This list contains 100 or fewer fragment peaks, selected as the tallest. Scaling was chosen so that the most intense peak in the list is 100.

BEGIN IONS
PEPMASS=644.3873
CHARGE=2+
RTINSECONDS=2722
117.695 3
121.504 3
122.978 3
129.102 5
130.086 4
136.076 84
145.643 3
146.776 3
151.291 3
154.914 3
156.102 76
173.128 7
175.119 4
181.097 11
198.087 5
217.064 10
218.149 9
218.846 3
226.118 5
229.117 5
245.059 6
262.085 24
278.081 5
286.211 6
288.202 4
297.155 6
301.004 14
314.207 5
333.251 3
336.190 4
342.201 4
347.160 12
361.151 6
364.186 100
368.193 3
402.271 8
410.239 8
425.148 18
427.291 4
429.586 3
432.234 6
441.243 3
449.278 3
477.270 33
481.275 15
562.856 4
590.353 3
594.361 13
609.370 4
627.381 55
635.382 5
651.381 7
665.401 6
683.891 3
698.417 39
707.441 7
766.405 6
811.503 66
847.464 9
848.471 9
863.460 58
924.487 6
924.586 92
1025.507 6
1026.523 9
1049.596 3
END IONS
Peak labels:
218.15,y(2) +AK
402.27,y(4) +AI
627.38,y(6) +PQ
698.42,y(7) +A
811.50,y(8) +I
924.59,y(9) +I
562.86,y(10)(2+) +K[+72.0211]
364.19,b(2) +YK[+72.0211]
477.27,b(3) +I
590.35,b(4) +I
129.10,y(1)-H2O
130.09,y(1)-NH3
314.21,y(3)-NH3
347.16,b(2)-NH3
336.19,a(2)
449.28,a(3)
635.38,precursor-H2O(2+)
226.12,internal PQ
297.16,internal APQ
368.19,internal APQA
410.24,internal IAPQ
427.29,internal K[+72.0211]II
481.28,internal PQAIA
136.08,Imm-Y
Match: YK[+72.0211]IIAPQAIAK 0.75
Observed mass: 1286.760 Da

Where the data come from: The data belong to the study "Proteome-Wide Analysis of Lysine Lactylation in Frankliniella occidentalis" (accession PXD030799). The sample originates from Frankliniella sp. BIOUG14947-G11. Sample conditions: material: whole insect; extract: anti-lactyllysine immunoaffinity enrichment. The protein sample was treated with trypsin for digestion. Spectra were acquired by HCD fragmentation; the instrument was Q Exactive HF.